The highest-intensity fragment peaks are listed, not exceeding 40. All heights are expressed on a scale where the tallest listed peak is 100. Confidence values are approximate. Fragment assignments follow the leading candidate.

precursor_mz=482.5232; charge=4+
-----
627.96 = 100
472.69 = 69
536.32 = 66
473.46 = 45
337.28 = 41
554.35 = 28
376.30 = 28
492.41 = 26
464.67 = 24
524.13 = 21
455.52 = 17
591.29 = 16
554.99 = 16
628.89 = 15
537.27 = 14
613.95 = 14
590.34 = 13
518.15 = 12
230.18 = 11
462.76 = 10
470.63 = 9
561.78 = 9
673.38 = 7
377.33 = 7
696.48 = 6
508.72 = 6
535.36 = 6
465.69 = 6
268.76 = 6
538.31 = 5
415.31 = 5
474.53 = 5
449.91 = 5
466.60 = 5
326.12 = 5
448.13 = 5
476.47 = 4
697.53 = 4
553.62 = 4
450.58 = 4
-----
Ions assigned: 337.28 [y3 2+], 376.30 [y1], 377.33 [y1 13C], 415.31 [b3 2+], 472.69 [b4 2+], 492.41 [y5 2+], 518.15 [b8 3+ or y2-H2O], 536.32 [y2], 537.27 [y2 13C], 554.35 [b5 2+], 627.96 [b6 2+], 673.38 [y3], 696.48 [b7 2+]
Ranking:
* (tmt)-K(tmt)IEDYFHC(cam)K(tmt), probability 0.99
Modifications: a TMT 6/10/11-plex tag on the N-terminus, a TMT 6/10/11-plex tag on K1, carbamidomethylation on C8 and a TMT 6/10/11-plex tag on K9
Molecular formula: C80[13C]12H142N17[15N]3O22S
Error: -0.3 ppm
Intensity explained: 59%
Bond coverage: 6 of 8
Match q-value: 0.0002
Protein's organism: Homo sapiens
Measured neutral mass: 1926.064 Da
Order taken from the database: K1-E3

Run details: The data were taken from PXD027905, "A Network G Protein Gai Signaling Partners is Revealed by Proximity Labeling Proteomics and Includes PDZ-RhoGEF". The sample analysed here came from Homo sapiens. Enzyme used for proteolysis: trypsin. Peptides were fragmented with CID and the spectra were recorded on Orbitrap Fusion. Low-resolution MS/MS; allow 0.5 m/z on fragment masses.